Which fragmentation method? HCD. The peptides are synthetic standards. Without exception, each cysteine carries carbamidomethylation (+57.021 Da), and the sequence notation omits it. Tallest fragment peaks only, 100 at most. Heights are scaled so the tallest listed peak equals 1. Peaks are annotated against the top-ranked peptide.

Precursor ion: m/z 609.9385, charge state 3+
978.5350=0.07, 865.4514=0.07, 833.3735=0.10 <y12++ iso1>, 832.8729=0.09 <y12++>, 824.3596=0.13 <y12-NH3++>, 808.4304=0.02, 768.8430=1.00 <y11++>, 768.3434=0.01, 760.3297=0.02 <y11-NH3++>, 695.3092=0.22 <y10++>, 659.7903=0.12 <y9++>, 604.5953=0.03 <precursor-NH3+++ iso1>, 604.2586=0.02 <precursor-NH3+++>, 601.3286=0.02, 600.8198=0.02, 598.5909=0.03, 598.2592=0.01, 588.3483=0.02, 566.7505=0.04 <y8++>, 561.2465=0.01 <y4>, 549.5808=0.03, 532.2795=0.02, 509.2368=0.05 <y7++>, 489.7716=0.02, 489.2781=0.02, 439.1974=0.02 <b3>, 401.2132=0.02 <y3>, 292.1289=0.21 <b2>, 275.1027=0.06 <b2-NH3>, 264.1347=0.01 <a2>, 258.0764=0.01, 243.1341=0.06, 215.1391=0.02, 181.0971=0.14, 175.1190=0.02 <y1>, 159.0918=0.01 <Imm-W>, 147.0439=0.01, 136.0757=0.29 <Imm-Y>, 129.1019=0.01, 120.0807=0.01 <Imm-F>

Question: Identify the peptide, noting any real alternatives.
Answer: YQFAWDRWNCPER
Posterior probability: 99%